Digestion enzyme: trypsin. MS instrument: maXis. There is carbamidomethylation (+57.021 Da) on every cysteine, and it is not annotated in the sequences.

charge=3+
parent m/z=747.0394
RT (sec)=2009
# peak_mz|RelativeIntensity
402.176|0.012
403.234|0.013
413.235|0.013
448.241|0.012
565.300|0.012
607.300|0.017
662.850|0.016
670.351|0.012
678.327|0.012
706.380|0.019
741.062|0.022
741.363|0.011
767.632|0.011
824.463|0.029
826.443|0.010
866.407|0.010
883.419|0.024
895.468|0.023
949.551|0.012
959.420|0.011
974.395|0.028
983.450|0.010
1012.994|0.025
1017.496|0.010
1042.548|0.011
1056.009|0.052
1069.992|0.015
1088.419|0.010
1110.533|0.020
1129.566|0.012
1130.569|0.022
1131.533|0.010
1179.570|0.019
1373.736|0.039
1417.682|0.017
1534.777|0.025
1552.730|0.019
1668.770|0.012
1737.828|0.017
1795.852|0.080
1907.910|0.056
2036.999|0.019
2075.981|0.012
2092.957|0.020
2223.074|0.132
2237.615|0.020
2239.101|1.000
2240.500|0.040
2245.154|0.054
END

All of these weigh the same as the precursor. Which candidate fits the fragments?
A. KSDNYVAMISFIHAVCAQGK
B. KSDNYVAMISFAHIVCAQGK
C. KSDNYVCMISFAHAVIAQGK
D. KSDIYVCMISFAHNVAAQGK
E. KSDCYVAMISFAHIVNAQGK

D fits best.

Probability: 0.99
Ions assigned: 403.234: y4, 448.241: y9²⁺, 565.300: y11²⁺, 607.300: b5, 670.351: y7-NH3, 706.380: b6, 741.363: precursor-NH3³⁺, 866.407: b7, 883.419: b15²⁺, 895.468: y9, 1042.548: y10, 1056.009: y19²⁺, 1110.533: b9, 1129.566: y11, 1179.570: b10-H2O, 1552.730: b13, 1795.852: y16, 1907.910: b17, 2075.981: b19-NH3, 2092.957: b19, 2239.101: precursor